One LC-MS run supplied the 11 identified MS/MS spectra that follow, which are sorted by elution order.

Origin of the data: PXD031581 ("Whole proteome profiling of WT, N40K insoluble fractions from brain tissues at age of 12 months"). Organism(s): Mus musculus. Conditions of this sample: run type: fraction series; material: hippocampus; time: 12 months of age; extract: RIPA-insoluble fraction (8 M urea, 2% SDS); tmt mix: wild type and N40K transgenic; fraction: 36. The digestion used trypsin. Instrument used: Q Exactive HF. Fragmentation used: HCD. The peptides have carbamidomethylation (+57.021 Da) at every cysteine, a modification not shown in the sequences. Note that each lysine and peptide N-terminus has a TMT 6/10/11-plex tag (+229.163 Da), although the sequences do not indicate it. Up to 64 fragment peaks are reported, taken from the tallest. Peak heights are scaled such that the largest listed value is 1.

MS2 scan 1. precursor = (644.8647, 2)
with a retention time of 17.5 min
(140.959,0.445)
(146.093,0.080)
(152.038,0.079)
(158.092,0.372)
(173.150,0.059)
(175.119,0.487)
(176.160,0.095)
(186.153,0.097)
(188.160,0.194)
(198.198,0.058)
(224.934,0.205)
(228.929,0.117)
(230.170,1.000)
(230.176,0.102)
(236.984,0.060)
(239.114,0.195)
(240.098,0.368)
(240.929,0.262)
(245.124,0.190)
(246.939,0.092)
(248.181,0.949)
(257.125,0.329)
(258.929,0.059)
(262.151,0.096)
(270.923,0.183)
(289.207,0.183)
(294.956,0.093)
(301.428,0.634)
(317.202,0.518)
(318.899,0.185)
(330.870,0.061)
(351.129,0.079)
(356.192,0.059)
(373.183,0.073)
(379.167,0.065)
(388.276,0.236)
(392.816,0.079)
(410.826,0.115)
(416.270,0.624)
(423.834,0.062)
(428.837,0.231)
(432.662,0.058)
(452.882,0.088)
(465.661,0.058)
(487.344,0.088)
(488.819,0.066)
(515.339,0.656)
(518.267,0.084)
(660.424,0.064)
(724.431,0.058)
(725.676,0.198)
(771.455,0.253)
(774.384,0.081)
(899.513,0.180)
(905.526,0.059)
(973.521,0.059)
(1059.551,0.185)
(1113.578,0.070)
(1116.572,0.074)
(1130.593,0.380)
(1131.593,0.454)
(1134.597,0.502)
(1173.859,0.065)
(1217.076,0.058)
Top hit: SVVQQQQSR
Assignment confidence: very high
Calculated mass: 1287.7098 Da; Backbone bonds with an ion: 7 of 8; Source protein: E3 ubiquitin-protein ligase NRDP1 (Rnf41, Q8BH75); Residues: 140-148
Peak identities: 175.119 is y1 +R | 262.151 is y2 +S | 518.267 is y4 +QQ | 774.384 is y6 +QQ | 317.202 is b1 +S | 416.270 is b2 +V | 515.339 is b3 +V | 771.455 is b5 +QQ | 899.513 is b6 +Q | 158.092 is y1-NH3 | 245.124 is y2-NH3 | 373.183 is y3-NH3 | 289.207 is a1 | 388.276 is a2 | 487.344 is a3 | 356.192 is internal-VQQ | 230.170 is cleaved tag

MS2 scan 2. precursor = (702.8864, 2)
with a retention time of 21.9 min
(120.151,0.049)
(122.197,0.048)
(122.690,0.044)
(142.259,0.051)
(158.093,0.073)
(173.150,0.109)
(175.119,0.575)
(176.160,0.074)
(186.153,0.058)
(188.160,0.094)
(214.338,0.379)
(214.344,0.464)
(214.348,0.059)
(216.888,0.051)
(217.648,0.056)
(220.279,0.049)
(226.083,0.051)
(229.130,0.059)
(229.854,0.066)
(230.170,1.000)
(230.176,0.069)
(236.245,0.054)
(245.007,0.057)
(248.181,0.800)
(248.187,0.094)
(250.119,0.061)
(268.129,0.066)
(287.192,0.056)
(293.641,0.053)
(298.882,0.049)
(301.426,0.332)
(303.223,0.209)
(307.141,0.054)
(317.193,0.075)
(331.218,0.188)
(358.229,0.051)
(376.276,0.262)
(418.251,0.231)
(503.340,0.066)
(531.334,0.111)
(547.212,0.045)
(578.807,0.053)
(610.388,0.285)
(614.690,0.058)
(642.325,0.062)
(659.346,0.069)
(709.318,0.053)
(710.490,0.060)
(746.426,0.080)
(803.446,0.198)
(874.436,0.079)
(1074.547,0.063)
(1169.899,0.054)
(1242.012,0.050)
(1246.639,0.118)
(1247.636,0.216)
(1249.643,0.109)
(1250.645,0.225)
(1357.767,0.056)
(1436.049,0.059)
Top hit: TSISQGPSTAAR
Assignment confidence: very high
Calculated mass: 1403.7571 Da; Backbone bonds with an ion: 7 of 11; Source protein: Dedicator of cytokinesis protein 6 (Dock6, Q8VDR9); Residues: 1262-1273
Peak identities: 175.119 is y1 +R | 317.193 is y3 +AA | 659.346 is y7 | 874.436 is y9 +SQ | 1074.547 is y11 +SI | 331.218 is b1 +T | 418.251 is b2 +S | 531.334 is b3 +I | 746.426 is b5 +SQ | 803.446 is b6 +G | 158.093 is y1-NH3 | 229.130 is y2-NH3 | 642.325 is y7-NH3 | 303.223 is a1 | 503.340 is a3 | 230.170 is cleaved tag

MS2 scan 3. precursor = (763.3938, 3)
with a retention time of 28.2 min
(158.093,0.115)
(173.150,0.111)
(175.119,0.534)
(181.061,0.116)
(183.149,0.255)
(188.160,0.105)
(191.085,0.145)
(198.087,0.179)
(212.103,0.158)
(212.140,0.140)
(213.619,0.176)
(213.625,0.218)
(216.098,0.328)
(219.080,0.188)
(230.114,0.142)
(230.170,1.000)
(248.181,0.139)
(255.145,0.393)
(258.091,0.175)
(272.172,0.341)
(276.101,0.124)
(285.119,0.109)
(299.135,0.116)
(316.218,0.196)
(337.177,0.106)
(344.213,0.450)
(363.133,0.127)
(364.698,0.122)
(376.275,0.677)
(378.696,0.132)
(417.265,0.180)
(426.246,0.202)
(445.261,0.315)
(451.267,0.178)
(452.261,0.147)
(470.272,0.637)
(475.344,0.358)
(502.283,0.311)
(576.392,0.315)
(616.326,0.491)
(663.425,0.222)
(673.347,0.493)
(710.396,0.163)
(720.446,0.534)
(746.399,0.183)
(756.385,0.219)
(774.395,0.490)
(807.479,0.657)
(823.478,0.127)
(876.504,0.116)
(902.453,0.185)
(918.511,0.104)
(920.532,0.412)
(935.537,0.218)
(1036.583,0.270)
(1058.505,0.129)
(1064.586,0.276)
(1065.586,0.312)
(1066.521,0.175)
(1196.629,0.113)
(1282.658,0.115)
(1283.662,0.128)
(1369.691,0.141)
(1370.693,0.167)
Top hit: NTGNGTQSSMGSPLTRPTPR
Assignment confidence: very high
Calculated mass: 2287.1542 Da; Backbone bonds with an ion: 10 of 19; Source protein: CLIP-associating protein 2 (Clasp2, Q8BRT1); Residues: 873-892
Peak identities: 175.119 is y1 +R | 272.172 is y2 +P | 470.272 is y4 +PT | 344.213 is b1 +N | 445.261 is b2 +T | 502.283 is b3 +G | 616.326 is b4 +N | 673.347 is b5 +G | 774.395 is b6 +T | 902.453 is b7 +Q | 158.093 is y1-NH3 | 255.145 is y2-NH3 | 452.261 is y4-H2O | 710.396 is y6-NH3 | 823.478 is y7-NH3 | 920.532 is y8-NH3 | 1064.586 is y10-NH3 | 1282.658 is y12-NH3 | 1369.691 is y13-NH3 | 756.385 is b6-H2O | 1058.505 is b9-H2O | 316.218 is a1 | 417.265 is a2 | 746.399 is a6 | 191.085 is internal-SM-CO | 198.087 is internal-QS-H2O | 212.103 is internal-TQ-H2O | 216.098 is internal-QS | 219.080 is internal-SM | 230.114 is internal-TQ | 258.091 is internal-SMG-H2O | 276.101 is internal-SMG | 363.133 is internal-SSMG | 230.170 is cleaved tag | 1065.586 is y10-NH3 M+1 | 1283.662 is y12-NH3 M+1 | 1370.693 is y13-NH3 M+1

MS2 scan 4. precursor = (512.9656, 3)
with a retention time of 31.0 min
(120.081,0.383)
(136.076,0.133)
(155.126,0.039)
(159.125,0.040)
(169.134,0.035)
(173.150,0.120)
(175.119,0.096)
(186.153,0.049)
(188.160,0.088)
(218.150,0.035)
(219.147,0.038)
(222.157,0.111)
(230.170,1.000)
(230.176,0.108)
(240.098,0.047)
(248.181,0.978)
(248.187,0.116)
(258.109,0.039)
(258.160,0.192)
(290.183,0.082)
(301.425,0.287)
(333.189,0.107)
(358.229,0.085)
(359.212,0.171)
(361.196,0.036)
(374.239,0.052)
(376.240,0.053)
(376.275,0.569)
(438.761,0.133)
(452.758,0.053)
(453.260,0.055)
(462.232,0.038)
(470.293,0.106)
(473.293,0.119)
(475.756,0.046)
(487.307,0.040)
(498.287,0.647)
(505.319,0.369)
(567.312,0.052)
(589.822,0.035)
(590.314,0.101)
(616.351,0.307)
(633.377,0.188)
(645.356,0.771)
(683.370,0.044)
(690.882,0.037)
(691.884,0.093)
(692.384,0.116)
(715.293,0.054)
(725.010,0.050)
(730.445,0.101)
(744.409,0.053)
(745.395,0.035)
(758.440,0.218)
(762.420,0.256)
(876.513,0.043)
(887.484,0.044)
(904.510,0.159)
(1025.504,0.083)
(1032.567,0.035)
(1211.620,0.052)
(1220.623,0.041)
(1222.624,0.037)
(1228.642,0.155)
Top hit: ERFIEQEK
Assignment confidence: very high
Calculated mass: 1535.8713 Da; Backbone bonds with an ion: 6 of 7; Source protein: Plectin (Plec, Q9QXS1); Residues: 2651-2658
Peak identities: 376.275 is y1 +K | 505.319 is y2 +E | 633.377 is y3 +Q | 762.420 is y4 +E | 359.212 is b1 +E | 258.160 is b2^2+ +R | 904.510 is b5 +FIE | 452.758 is b5^2+ | 1032.567 is b6 +Q | 487.307 is y2-H2O | 616.351 is y3-NH3 | 744.409 is y4-H2O | 745.395 is y4-NH3 | 498.287 is b2-NH3 | 645.356 is b3-NH3 | 758.440 is b4-NH3 | 887.484 is b5-NH3 | 876.513 is a5 | 240.098 is internal-EQ-H2O | 258.109 is internal-EQ | 120.081 is F immonium | 230.170 is cleaved tag | 453.260 is b5^2+ M+1

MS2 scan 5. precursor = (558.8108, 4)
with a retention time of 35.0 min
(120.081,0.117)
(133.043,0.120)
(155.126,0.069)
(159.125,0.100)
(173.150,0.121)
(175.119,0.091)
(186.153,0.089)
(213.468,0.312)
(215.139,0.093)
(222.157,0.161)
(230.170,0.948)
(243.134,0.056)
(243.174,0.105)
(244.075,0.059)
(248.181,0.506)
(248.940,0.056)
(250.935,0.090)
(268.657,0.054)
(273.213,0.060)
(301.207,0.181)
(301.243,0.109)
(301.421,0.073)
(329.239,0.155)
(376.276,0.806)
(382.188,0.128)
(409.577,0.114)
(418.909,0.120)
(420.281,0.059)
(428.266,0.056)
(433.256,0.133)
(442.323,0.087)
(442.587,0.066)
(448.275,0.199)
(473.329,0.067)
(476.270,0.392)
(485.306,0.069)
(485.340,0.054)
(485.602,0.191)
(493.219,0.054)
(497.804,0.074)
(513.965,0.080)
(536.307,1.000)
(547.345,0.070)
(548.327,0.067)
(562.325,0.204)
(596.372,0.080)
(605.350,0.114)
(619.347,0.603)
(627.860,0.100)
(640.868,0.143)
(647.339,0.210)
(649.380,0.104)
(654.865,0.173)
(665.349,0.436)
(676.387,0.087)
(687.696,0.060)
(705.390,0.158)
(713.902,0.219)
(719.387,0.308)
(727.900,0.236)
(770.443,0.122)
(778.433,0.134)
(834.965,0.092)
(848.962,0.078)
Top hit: VRQLERENAELECK
Assignment confidence: very high
Calculated mass: 2231.2098 Da; Backbone bonds with an ion: 9 of 13; Source protein: Keratin, type I cuticular Ha3-II (Krt33b, Q61897); Residues: 74-87
Peak identities: 376.276 is y1 +K | 536.307 is y2 +C | 268.657 is y2^2+ | 665.349 is y3 +E | 778.433 is y4 +L | 329.239 is b1 +V | 485.340 is b2 +R | 243.174 is b2^2+ | 428.266 is b5^2+ +QLE | 627.860 is b8^2+ +REN | 418.909 is b8^3+ | 442.587 is b9^3+ +A | 727.900 is b10^2+ +E | 485.602 is b10^3+ | 848.962 is b12^2+ +LE | 647.339 is y3-H2O | 596.372 is b3-NH3 | 497.804 is b6-NH3^2+ | 562.325 is b7-NH3^2+ | 619.347 is b8-NH3^2+ | 654.865 is b9-NH3^2+ | 719.387 is b10-NH3^2+ | 301.243 is a1 | 215.139 is internal-LE-CO | 243.134 is internal-LE | 133.043 is C(cam) immonium | 230.170 is cleaved tag

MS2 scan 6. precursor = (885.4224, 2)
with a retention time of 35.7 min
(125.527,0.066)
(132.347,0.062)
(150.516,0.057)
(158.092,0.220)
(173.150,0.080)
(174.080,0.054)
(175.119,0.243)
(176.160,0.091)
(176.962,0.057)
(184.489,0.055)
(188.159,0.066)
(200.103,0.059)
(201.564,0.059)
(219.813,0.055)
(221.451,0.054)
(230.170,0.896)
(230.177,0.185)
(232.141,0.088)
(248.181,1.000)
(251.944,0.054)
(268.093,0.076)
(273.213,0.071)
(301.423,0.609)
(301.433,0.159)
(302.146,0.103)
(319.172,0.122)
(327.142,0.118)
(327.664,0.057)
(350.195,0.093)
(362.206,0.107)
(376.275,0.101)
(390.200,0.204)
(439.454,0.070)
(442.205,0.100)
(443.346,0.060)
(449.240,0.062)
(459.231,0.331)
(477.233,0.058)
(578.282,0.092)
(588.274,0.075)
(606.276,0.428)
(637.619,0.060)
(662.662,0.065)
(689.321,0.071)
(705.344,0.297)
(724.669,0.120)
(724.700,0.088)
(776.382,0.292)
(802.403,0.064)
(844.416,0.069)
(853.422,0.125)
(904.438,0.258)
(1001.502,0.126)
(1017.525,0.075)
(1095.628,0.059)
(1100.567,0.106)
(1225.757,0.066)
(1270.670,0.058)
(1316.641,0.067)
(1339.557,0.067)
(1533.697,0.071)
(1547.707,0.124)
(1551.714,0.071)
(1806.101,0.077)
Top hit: CSEVAQLTEGM[+15.9949]SGR
Assignment confidence: very high
Calculated mass: 1768.8287 Da; Backbone bonds with an ion: 10 of 13; Source protein: ATPase family AAA domain-containing protein 3A (Atad3a, Q925I1); Residues: 514-527
Peak identities: 175.119 is y1 +R | 232.141 is y2 +G | 319.172 is y3 +S | 390.200 is b1 +C | 477.233 is b2 +S | 606.276 is b3 +E | 705.344 is b4 +V | 776.382 is b5 +A | 904.438 is b6 +Q | 1017.525 is b7 +L | 158.092 is y1-NH3 | 302.146 is y3-NH3 | 459.231 is y5-CH4SO | 588.274 is y6-CH4SO | 689.321 is y7-CH4SO | 802.403 is y8-CH4SO | 1001.502 is y10-CH4SO | 1316.641 is y13-CH4SO | 1100.567 is b8-H2O | 362.206 is a1 | 449.240 is a2 | 578.282 is a3 | 853.422 is parent-CH4SO^2+ | 230.170 is cleaved tag

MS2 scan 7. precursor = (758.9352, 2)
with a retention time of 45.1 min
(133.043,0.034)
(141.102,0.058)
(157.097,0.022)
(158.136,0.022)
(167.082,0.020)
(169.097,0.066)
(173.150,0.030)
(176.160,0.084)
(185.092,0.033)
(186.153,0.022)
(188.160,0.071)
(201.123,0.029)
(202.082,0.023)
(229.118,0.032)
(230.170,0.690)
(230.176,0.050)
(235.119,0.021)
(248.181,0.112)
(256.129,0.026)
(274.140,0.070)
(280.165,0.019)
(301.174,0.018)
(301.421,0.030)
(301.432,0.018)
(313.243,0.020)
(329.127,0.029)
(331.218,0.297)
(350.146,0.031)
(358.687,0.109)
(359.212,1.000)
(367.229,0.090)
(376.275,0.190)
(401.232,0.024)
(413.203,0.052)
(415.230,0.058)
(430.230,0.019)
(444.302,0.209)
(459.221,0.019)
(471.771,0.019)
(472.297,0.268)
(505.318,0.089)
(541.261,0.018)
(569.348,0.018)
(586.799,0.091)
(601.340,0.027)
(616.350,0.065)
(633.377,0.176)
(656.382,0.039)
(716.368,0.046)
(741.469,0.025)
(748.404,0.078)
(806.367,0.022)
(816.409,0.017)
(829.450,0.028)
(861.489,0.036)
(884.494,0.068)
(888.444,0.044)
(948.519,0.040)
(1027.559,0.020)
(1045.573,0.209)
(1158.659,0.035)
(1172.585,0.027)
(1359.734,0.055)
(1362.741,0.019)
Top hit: EIPSLDQEK
Assignment confidence: very high
Calculated mass: 1515.8550 Da; Backbone bonds with an ion: 8 of 8; Source protein: Latent-transforming growth factor beta-binding protein 1 (Ltbp1, Q8CG19); Residues: 799-807
Peak identities: 376.275 is y1 +K | 505.318 is y2 +E | 633.377 is y3 +Q | 748.404 is y4 +D | 861.489 is y5 +L | 948.519 is y6 +S | 1045.573 is y7 +P | 1158.659 is y8 +I | 359.212 is b1 +E | 472.297 is b2 +I | 569.348 is b3 +P | 656.382 is b4 +S | 884.494 is b6 +LD | 616.350 is y3-NH3 | 1027.559 is y7-H2O | 331.218 is a1 | 444.302 is a2 | 157.097 is internal-PS-CO | 167.082 is internal-PS-H2O | 185.092 is internal-PS | 201.123 is internal-SL | 229.118 is internal-LD | 413.203 is internal-PSLD | 541.261 is internal-PSLDQ | 230.170 is cleaved tag

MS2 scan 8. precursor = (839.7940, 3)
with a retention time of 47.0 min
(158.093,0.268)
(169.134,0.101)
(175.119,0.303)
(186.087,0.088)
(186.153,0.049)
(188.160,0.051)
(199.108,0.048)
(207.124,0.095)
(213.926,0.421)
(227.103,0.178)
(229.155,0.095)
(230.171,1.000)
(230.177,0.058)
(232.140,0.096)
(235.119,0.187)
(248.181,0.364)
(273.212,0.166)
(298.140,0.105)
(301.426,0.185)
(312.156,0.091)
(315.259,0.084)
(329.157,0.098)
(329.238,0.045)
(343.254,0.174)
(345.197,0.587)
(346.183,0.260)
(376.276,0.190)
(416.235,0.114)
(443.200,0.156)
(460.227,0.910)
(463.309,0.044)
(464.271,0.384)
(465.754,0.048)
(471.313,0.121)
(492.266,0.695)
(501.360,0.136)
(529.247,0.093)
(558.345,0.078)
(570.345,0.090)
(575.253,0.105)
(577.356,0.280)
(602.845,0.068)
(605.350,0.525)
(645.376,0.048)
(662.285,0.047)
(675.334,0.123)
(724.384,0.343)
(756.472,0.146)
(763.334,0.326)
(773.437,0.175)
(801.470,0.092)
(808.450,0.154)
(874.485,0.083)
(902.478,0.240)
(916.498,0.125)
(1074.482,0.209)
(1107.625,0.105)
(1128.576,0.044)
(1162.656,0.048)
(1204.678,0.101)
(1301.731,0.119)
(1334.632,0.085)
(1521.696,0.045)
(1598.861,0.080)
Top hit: LQSSQEPEAPPPRDVALLQGR
Assignment confidence: very high
Calculated mass: 2516.3550 Da; Backbone bonds with an ion: 10 of 20; Source protein: Melanoma-associated antigen D1 (Maged2, Q9ER67); Residues: 262-282
Peak identities: 175.119 is y1 +R | 232.140 is y2 +G | 756.472 is y7 | 808.450 is y15^2+ | 343.254 is b1 +L | 471.313 is b2 +Q | 558.345 is b3 +S | 645.376 is b4 +S | 773.437 is b5 +Q | 902.478 is b6 +E | 1128.576 is b8 +PE | 158.093 is y1-NH3 | 1107.625 is y10-NH3 | 1204.678 is y11-NH3 | 602.845 is y11-NH3^2+ | 1301.731 is y12-NH3 | 1598.861 is y15-NH3 | 315.259 is a1 | 874.485 is a6 | 298.140 is internal-PEA | 230.171 is cleaved tag

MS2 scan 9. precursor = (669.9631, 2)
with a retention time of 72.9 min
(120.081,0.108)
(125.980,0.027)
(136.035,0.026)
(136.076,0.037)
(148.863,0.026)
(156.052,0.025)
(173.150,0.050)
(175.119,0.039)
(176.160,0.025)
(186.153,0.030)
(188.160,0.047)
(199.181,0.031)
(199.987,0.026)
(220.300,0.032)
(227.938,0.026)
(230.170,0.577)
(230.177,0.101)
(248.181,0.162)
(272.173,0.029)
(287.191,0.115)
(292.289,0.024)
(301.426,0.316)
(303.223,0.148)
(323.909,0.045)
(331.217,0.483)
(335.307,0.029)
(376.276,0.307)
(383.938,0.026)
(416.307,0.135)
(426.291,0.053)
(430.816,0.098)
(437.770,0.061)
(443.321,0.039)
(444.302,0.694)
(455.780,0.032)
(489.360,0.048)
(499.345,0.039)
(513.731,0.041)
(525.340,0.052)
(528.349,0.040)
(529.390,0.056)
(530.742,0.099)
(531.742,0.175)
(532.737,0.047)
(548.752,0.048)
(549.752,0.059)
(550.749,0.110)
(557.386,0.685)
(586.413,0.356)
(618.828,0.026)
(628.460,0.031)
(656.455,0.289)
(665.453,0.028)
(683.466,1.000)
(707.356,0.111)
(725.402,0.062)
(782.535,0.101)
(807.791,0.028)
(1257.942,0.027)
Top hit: TIIVPPLK
Assignment confidence: very high
Calculated mass: 1337.9052 Da; Backbone bonds with an ion: 7 of 7
Peak identities: 376.276 is y1 +K | 489.360 is y2 +L | 586.413 is y3 +P | 683.466 is y4 +P | 782.535 is y5 +V | 331.217 is b1 +T | 444.302 is b2 +I | 557.386 is b3 +I | 656.455 is b4 +V | 665.453 is y4-H2O | 426.291 is b2-H2O | 303.223 is a1 | 416.307 is a2 | 529.390 is a3 | 628.460 is a4 | 230.170 is cleaved tag

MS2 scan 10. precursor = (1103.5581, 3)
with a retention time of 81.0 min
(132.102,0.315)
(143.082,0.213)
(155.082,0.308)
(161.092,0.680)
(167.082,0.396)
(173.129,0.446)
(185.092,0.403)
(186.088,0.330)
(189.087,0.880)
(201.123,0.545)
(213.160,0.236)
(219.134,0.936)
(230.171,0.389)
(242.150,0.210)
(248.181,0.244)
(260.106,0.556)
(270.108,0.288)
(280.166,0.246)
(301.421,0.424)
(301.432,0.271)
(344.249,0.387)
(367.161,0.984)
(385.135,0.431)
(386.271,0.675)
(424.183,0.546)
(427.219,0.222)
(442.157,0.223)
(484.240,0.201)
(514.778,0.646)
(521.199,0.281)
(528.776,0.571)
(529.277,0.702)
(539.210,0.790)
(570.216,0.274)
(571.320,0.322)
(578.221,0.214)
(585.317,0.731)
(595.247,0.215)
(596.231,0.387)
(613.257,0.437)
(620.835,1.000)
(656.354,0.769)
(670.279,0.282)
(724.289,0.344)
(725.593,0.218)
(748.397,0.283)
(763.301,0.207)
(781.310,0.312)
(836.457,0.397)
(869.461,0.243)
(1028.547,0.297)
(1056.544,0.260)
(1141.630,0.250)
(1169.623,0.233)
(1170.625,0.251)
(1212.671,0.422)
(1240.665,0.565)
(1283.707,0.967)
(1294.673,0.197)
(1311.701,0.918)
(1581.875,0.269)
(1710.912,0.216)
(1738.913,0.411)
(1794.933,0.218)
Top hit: RPSHEGYLAAPSLEGPGPDGDGQMQLVTSL
Assignment confidence: high
Calculated mass: 3307.6346 Da; Backbone bonds with an ion: 11 of 29; Source protein: Adhesion G protein-coupled receptor L1 (Adgrl1, Q80TR1); Residues: 1437-1466
Peak identities: 132.102 is y1 +L | 219.134 is y2 +S | 386.271 is b1 +R | 836.457 is b5 | 1056.544 is b7 +GY | 528.776 is b7^2+ | 1169.623 is b8 +L | 585.317 is b8^2+ | 1240.665 is b9 +A | 620.835 is b9^2+ | 1311.701 is b10 +A | 656.354 is b10^2+ | 748.397 is b12^2+ +PS | 869.461 is b14^2+ +LE | 1794.933 is b15 +G | 201.123 is y2-H2O | 1294.673 is b10-NH3 | 1028.547 is a7 | 1141.630 is a8 | 1212.671 is a9 | 1283.707 is a10 | 270.108 is internal-GPD | 367.161 is internal-PGPD | 385.135 is internal-PDGD | 424.183 is internal-PGPDG | 427.219 is internal-PSLE | 442.157 is internal-PDGDG | 484.240 is internal-PSLEG | 539.210 is internal-PGPDGD | 570.216 is internal-PDGDGQ | 230.171 is cleaved tag | 529.277 is b7^2+ M+1 | 1170.625 is b8 M+1

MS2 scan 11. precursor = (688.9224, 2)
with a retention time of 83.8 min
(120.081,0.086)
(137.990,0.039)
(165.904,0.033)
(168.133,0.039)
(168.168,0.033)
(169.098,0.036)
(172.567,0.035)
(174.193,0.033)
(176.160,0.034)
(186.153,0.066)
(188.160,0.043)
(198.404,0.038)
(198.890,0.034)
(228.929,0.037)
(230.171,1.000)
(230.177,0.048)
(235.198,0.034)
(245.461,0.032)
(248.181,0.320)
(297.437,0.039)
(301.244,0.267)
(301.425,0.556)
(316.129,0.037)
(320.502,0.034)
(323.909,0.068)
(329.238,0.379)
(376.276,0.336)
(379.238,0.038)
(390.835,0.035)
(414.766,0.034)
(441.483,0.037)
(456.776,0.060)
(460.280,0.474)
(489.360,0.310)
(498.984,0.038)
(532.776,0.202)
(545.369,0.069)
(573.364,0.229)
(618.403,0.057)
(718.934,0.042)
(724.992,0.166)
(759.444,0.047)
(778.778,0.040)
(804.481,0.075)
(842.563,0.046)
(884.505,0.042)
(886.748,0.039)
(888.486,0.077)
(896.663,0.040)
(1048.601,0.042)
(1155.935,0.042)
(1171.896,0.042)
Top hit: VMIWELK
Assignment confidence: very high
Calculated mass: 1375.8303 Da; Backbone bonds with an ion: 6 of 6; Source protein: WD repeat-containing protein 11 (Wdr11, Q8K1X1); Residues: 380-386
Peak identities: 376.276 is y1 +K | 489.360 is y2 +L | 618.403 is y3 +E | 804.481 is y4 +W | 1048.601 is y6 +MI | 329.238 is b1 +V | 460.280 is b2 +M | 573.364 is b3 +I | 759.444 is b4 +W | 888.486 is b5 +E | 301.244 is a1 | 545.369 is a3 | 230.171 is cleaved tag